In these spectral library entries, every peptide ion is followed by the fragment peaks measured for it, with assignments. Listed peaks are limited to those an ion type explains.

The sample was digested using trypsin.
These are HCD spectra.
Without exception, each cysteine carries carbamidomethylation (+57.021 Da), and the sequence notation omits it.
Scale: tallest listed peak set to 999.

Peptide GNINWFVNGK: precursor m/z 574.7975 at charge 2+
120.081 = 531 imm. F
129.102 = 483 y_1-H2O
130.087 = 178 y_1-NH3
147.113 = 400 y_1
155.045 = 286 b_2-NH3
159.093 = 165 imm. W
172.072 = 999 b_2
186.125 = 94 y_2-H2O
204.135 = 264 y_2
285.158 = 129 b_3
301.152 = 173 y_3-NH3
318.178 = 615 y_3
417.246 = 462 y_4
547.287 = 112 y_5-NH3
564.316 = 467 y_5
750.396 = 425 y_6
864.446 = 443 y_7
977.527 = 90 y_8
Probability correct: 0.99

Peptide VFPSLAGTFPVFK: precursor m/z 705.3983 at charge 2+
147.114 = 171 y_1
157.098 = 297 PS-CO internal
167.082 = 228 PS-H2O internal
185.093 = 679 PS internal
219.149 = 677 a_2
280.167 = 497 PSL-H2O internal
294.182 = 482 y_2
298.176 = 330 PSL internal
369.215 = 281 PSLA internal
490.306 = 999 y_4
582.333 = 258 y_11 2+
637.367 = 210 y_5
738.433 = 176 y_6
795.438 = 891 y_7
866.472 = 829 y_8
979.559 = 279 y_9
1066.592 = 705 y_10
1163.652 = 496 y_11
Probability correct: 0.99